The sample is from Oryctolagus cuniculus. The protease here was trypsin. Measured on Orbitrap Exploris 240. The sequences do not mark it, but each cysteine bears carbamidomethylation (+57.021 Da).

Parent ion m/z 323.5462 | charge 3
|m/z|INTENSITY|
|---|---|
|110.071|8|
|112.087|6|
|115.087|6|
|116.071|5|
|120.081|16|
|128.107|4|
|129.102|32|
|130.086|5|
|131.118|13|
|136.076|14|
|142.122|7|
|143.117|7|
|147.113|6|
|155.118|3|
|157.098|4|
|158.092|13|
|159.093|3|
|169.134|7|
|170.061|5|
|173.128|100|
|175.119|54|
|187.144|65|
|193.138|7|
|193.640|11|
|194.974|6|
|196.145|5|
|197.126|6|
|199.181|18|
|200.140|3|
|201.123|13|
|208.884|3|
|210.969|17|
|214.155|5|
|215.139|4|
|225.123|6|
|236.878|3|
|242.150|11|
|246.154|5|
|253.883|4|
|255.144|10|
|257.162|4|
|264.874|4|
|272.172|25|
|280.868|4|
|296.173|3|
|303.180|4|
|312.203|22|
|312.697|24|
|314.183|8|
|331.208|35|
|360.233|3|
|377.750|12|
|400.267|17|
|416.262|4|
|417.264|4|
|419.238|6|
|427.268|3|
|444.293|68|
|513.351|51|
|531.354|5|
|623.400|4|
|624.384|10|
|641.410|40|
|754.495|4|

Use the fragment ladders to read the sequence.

Precursor at m/z 323.5462 and 3+, hence neutral mass 967.617 Da.

y series, read from the C-terminus, starting from water plus a proton (19.018):
y1 175.119: +156.101 = R
y2 272.172: +97.053 = P
y3 400.267: +128.095 = K
y4 513.351: +113.084 = L/I
y5 641.410: +128.059 = Q
y6 754.495: +113.085 = L/I
The whole peptide (MH+) lies 214.13 above the last y ion, matching a gap, perhaps L/I + T

These steps get as far as <214.13>LQLKPR, leaving the gaps open. L stands for leucine or isoleucine, which have the same mass.

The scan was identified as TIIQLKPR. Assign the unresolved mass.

- TI: calculated 214.132, observed 214.13
Calculated mass 967.618 Da; observed 967.617 Da.

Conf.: 0.99
Fragment ions:
imm. R-NH3: 112.09
y(1)-NH3: 158.09
y(1)-NH3 iso1: 159.09
y(1): 175.12
a(2): 187.14
b(2)-H2O: 197.13
b(2): 215.14
y(2)-NH3: 255.14
y(2): 272.17
y(5)-NH3 2+: 312.70
y(6) 2+: 377.75
y(3): 400.27
y(4): 513.35
y(5)-NH3: 624.38
y(5): 641.41
y(6): 754.50